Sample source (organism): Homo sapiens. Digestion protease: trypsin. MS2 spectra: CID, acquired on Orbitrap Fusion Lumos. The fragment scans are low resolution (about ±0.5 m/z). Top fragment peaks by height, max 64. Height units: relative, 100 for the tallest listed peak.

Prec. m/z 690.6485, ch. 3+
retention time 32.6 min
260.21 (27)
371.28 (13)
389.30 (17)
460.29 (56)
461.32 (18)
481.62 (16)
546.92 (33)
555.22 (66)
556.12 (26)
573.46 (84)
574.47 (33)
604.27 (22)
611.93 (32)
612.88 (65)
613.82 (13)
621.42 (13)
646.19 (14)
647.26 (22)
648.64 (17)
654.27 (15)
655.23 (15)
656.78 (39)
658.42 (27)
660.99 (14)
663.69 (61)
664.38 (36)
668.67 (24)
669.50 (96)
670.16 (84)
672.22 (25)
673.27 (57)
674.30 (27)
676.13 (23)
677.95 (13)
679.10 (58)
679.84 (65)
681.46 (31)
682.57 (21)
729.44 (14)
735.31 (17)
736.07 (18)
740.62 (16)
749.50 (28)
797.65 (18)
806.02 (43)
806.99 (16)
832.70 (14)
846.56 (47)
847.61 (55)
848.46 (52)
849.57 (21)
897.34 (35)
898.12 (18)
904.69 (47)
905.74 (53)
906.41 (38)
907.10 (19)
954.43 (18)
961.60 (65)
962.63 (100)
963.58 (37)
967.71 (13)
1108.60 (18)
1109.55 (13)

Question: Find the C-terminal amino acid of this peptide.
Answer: Lysine (K)

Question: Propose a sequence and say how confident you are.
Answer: M[Oxidation]DNSRDLNM[Oxidation]DC[Carbamidomethyl]IIAEIK - very strong, 99%

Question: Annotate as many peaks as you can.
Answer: 260.21 -> y_2 +IK; 389.30 -> y_3 +E; 460.29 -> y_4 +A; 573.46 -> y_5 +I; 846.56 -> y_7 +C[Carbamidomethyl]I; 961.60 -> y_8 +D; 1108.60 -> y_9 +M[Oxidation]; 611.93 -> y_10++ +N; 668.67 -> y_11++ +L; 847.61 -> y_14++ +SRD; 904.69 -> y_15++ +N; 735.31 -> b_6; 612.88 -> b_10++; 749.50 -> b_12++ +C[Carbamidomethyl]I; 806.02 -> b_13++ +I; 371.28 -> y_3-H2O; 740.62 -> b_12-H2O++; 481.62 -> y_8++ or b_8++; 555.22 -> b_9++ or y_9++; 461.32 -> y_4 isotope; 574.47 -> y_5 isotope

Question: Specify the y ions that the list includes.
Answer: y2, y3, y4, y5, y7, y8, y9, y10, y11, y14 and y15.

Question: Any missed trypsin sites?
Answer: Missed after R5; count 1.

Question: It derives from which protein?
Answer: Keratin, type II cuticular Hb5 (KRT85, P78386), residues 280 to 296.